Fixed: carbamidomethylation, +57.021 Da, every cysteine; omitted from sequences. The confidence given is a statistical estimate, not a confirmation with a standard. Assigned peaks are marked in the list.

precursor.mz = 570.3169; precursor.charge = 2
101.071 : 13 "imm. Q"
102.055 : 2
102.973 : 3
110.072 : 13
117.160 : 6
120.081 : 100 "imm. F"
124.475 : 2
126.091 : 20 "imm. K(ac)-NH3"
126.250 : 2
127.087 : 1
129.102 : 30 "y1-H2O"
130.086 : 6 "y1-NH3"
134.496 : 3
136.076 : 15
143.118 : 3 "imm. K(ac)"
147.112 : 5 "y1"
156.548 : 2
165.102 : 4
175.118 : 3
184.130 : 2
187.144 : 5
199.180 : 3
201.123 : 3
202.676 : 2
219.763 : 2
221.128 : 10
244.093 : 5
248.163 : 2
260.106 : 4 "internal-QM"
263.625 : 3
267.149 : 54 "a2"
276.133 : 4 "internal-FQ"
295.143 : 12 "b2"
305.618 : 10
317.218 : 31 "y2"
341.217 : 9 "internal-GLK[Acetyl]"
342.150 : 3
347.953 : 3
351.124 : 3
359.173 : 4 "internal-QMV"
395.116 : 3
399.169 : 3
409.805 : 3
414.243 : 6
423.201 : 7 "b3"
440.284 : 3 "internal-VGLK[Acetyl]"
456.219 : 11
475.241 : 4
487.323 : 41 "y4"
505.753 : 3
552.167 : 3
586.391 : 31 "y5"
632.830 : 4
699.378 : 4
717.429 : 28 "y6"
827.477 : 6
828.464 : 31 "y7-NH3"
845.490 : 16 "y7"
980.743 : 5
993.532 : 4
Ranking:
* FFQMVGLK[Acetyl]K | 99%
PTMs: acetylation on K8
Elemental formula: C55H86N12O12S
Calculated mass: 1138.6209 Da
Explained intensity: 72%
Bond coverage: 6 of 8

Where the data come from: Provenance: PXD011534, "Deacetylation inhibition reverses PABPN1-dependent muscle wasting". Origin (species): Mus musculus. Sample conditions: genotype: PABPN1 knockdown (shRNA); extract: acetyl-lysine peptide enrichment. The digesting enzyme was trypsin. Instrument | Q Exactive.